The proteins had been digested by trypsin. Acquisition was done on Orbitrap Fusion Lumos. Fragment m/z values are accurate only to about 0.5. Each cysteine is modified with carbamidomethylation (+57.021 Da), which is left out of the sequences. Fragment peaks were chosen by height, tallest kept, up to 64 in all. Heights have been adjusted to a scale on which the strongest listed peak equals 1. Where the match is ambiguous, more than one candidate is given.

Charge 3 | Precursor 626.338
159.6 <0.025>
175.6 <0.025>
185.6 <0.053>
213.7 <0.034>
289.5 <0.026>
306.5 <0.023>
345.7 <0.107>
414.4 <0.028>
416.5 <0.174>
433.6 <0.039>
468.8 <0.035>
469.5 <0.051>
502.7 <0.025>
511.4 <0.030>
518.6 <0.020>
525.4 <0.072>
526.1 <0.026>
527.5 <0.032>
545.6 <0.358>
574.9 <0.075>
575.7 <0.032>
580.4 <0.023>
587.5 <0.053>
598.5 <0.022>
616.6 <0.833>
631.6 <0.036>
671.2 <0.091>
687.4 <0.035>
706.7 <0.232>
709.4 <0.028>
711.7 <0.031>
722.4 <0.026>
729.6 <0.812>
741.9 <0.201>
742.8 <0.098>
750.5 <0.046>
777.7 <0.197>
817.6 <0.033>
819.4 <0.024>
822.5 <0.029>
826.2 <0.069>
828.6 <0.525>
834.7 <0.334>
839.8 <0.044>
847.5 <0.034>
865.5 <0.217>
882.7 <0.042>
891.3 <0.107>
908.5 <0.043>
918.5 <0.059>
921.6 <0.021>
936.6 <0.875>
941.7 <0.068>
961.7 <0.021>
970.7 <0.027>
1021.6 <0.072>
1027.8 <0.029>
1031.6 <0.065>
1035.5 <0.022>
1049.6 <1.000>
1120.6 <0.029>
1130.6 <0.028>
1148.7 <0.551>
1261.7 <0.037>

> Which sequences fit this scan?
KVETEYDAIVLAEAGLR [0.99]

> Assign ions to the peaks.
  1049.6 b9
  936.6 b8
  616.6 y6
  729.6 y7
  1148.7 b10
  828.6 y8
  545.6 y5
  865.5 b7
  416.5 y4
  574.9 b10^2+
  525.4 b9^2+
  941.7 y9
  1031.6 b9-H2O
  918.5 b8-H2O
  587.5 b5
  750.5 b6
  1261.7 b11
  631.6 b11^2+
  468.8 b8^2+
  847.5 b7-H2O
  598.5 y6-H2O

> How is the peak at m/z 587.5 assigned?
The signal at m/z 587.5 is annotated b5: the first 5 residues (KVETE), charge 1+.

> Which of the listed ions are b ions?
b5, b6, b7, b8, b9, b10 and b11.

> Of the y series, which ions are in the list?
y4, y5, y6, y7, y8 and y9.